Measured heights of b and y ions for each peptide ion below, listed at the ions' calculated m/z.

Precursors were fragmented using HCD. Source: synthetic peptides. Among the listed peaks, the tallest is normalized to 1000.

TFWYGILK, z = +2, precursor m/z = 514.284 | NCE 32
147.113 = 80 [y1], 249.123 = 190 [b2], 260.197 = 140 [y2], 373.281 = 30 [y3], 430.302 = 210 [y4],
435.203 = 20 [b3], 463.760 = 30 [y7^2+], 593.366 = 360 [y5], 779.445 = 1000 [y6], 926.513 = 70 [y7]

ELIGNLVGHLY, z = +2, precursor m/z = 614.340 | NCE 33
182.081 = 570 [y1], 243.134 = 670 [b2], 295.165 = 280 [y2], 432.224 = 180 [y3], 489.246 = 440 [y4],
588.314 = 440 [y5], 701.398 = 200 [y6], 815.441 = 190 [y7], 872.462 = 1000 [y8], 985.547 = 450 [y9]

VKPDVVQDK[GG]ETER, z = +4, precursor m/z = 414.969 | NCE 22
175.119 = 120 [y1], 220.629 = 40 [b4^2+], 228.171 = 100 [b2], 270.163 = 60 [b5^2+], 304.162 = 80 [y2],
319.697 = 100 [b6^2+], 340.497 = 40 [y7^3+], 373.519 = 50 [y8^3+], 388.698 = 180 [y5^2+], 405.209 = 320 [y3],
440.250 = 230 [b4], 446.212 = 320 [y6^2+], 477.235 = 230 [y11^3+], 510.241 = 490 [y7^2+], 519.934 = 170 [y12^3+],
534.252 = 340 [y4], 539.319 = 1000 [b5], 559.775 = 280 [y8^2+], 638.387 = 90 [b6], 776.390 = 40 [y5],
891.417 = 70 [y6]

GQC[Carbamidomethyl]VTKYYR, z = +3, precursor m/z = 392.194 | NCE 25
175.119 = 50 [y1], 186.087 = 170 [b2], 251.126 = 30 [y3^2+], 315.174 = 60 [y4^2+], 338.182 = 130 [y2],
346.118 = 30 [b3], 365.698 = 180 [y5^2+], 415.232 = 150 [y6^2+], 495.247 = 1000 [y7^2+], 501.246 = 360 [y3],
629.341 = 110 [y4], 730.388 = 260 [y5], 829.457 = 20 [y6]